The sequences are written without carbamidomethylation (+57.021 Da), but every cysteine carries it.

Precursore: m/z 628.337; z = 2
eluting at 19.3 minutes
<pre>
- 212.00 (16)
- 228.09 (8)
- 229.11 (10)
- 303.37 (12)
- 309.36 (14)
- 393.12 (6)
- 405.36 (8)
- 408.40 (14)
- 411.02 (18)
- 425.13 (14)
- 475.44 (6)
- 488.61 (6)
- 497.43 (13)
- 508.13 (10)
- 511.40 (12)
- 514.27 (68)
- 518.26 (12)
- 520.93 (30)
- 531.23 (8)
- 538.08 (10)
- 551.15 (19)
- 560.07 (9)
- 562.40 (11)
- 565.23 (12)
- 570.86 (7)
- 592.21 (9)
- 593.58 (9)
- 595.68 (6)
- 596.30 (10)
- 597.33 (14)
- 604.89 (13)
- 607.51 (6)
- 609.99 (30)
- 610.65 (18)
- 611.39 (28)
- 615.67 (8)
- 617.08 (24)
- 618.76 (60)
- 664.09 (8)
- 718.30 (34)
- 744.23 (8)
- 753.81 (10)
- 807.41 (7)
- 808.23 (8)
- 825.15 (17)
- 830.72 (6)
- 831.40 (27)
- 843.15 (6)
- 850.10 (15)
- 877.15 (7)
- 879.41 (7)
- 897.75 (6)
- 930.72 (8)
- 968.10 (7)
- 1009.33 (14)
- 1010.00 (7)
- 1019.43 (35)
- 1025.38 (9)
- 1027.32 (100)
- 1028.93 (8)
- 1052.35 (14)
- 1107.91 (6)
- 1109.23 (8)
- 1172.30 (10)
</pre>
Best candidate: NNPVLTGEAGVGK - 99%
Intensity explained: 42% | Protein's organism: Trichococcus patagoniensis
Matched peaks:
212.00,b(2)-17
229.11,b(2)
425.13,b(4)
514.27,y(11)^2
520.93,b(5)-17
538.08,b(5)
560.07,y(6)
617.08,y(7)
718.30,y(8)
807.41,b(8)-18
808.23,b(8)-17
825.15,b(8)
831.40,y(9)
879.41,b(9)-17
1009.33,y(11)-18
1027.32,y(11)
1052.35,b(11)
1109.23,b(12)

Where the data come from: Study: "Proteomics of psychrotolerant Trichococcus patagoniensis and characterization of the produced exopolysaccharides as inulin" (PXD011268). Organism of origin: Trichococcus patagoniensis. The sample: strain: DSM 18806T; material: cells; treatment: growth at 0 °C; extract: French press lysate, in-gel tryptic digest; fraction: gel slice a. The protease used was trypsin. Fragmentation by CID; spectra measured on LTQ Orbitrap. MS2 resolution: low (0.5 m/z tolerance).